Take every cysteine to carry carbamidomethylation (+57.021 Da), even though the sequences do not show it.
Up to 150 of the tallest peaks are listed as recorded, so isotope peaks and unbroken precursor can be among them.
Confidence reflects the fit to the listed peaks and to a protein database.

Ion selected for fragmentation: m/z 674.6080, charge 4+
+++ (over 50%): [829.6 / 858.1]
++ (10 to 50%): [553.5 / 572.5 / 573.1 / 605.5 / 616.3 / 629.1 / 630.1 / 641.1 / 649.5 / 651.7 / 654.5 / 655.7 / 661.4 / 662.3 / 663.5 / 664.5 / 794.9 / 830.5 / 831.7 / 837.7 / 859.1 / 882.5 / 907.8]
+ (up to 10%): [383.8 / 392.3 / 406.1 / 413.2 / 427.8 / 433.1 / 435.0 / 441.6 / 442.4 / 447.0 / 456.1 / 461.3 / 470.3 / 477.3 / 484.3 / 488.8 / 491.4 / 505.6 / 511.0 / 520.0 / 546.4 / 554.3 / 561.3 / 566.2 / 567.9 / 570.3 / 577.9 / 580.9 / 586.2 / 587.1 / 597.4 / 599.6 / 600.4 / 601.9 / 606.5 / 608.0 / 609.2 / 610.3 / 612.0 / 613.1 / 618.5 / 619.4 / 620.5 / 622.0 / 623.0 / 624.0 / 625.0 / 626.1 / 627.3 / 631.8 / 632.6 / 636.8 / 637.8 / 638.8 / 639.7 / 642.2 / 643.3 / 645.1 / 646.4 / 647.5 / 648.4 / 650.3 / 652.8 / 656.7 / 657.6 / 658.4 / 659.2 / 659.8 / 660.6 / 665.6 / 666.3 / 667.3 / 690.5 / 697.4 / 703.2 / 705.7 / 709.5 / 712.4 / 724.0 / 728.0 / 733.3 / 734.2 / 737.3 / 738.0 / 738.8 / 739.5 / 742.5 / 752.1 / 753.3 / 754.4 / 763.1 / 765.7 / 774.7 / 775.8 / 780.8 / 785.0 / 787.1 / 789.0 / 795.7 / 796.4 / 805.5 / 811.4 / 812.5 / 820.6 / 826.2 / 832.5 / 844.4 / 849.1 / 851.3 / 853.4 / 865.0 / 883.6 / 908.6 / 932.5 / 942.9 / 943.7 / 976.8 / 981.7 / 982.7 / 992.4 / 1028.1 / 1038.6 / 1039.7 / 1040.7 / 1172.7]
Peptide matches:
1. GKQGAGAAAVAVGPSSSKPAAGGQTEAGGKK, 99%
Mods: none
Explained intensity: 35%
Bonds covered: 9 of 30
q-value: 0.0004
Protein's organism: Chlamydomonas reinhardtii
Order not shown by the fragments: G1-Q3, G4-A7, P14-S16, S17-A21, G22-K31
Peak assignments: y18^3 = 553.5; b7 = 570.3; y19^3 = 572.5; y20^3 = 605.5; y21^3 = 629.1; b16-H2O^2 = 646.4; b16^2 = 655.7; y22^3 = 662.3; b9 = 712.4; y28^3 = 794.9; y18^2 = 829.6; y19^2 = 858.1; b11 or b21^2 = 882.5; y20^2 = 907.8; y10 = 932.5; b13 = 1038.6; b13 isotope = 1039.7

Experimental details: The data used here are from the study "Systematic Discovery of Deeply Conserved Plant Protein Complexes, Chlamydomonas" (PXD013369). Sample species: Chlamydomonas reinhardtii. Recorded for this sample: run type: fraction series; strain: UTEX 2337 (cell wall-less); material: whole cells; extract: nuclear extract (CelLytic PN kit); method: size exclusion fractionation (BioSep-SEC-s4000), Orbitrap Fusion; fraction: 27. Protease used: trypsin. Fragment masses are of low resolution, good to about 0.5 m/z.